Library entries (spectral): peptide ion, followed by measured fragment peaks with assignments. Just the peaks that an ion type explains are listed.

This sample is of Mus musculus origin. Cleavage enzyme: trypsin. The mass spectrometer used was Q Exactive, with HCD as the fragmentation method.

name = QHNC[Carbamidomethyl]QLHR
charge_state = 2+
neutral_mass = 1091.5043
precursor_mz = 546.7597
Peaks
[84.0453, 9] <imm. Q-NH3>
[86.0974, 69] <imm. L/I>
[101.0718, 14] <a1>
[110.0720, 50] <imm. H>
[112.0879, 15] <imm. R-NH3>
[175.1198, 65] <y1>
[248.1147, 23] <b2-H2O>
[249.0985, 53] <b2-NH3>
[266.1254, 6] <b2>
[312.1784, 35] <y2>
[363.1443, 7] <b3-NH3>
[380.1626, 7] <b3>
[425.2627, 8] <y3>
[482.7327, 33] <y7++>
[537.7552, 90] <precursor-H2O++>
[538.2527, 100] <precursor-NH3++>
[553.3187, 9] <y4>
[651.2358, 8] <b5-NH3>
[696.3163, 7] <y5-NH3>
[713.3487, 22] <y5>
[810.3652, 13] <y6-NH3>
[827.3961, 60] <y6>
Chance of being right: 0.99